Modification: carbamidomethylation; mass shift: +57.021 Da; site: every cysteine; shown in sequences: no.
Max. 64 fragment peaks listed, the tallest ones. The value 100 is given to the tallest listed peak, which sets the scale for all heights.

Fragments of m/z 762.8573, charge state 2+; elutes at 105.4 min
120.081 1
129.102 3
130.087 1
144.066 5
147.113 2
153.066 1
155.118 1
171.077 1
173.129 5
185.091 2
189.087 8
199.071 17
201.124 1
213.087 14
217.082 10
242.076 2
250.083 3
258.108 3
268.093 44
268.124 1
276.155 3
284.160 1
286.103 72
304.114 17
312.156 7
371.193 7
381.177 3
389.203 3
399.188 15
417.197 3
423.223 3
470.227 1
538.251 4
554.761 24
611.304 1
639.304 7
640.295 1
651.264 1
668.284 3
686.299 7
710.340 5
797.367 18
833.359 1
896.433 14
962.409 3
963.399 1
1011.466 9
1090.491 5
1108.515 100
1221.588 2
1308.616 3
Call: DTSLPDVSATDFEK
Match probability: 0.99
Mods: none
Chemical formula: C65H101N15O27
Calculated mass: 1523.6991 Da
Precursor mass error: +0.6 ppm
Intensity explained: 79%
Cleavages seen: 12 of 13
Observed mass: 1523.700 Da
Peak annotations:
mz,ion
147.113,y1
276.155,y2
423.223,y3
538.251,y4
639.304,y5
710.340,y6
797.367,y7
399.188,y7++
896.433,y8
1011.466,y9
1108.515,y10
554.761,y10++
1221.588,y11
611.304,y11++
217.082,b2
304.114,b3
417.197,b4
129.102,y1-H2O
130.087,y1-NH3
199.071,b2-H2O
286.103,b3-H2O
189.087,a2
389.203,a4
173.129,int SL-CO
185.091,int PD-CO
201.124,int SL
213.087,int PD
312.156,int PDV
470.227,int PDVSA
120.081,immonium F

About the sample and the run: Taxonomy: Homo sapiens. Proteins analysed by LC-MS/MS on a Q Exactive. Fragmentation was done with HCD.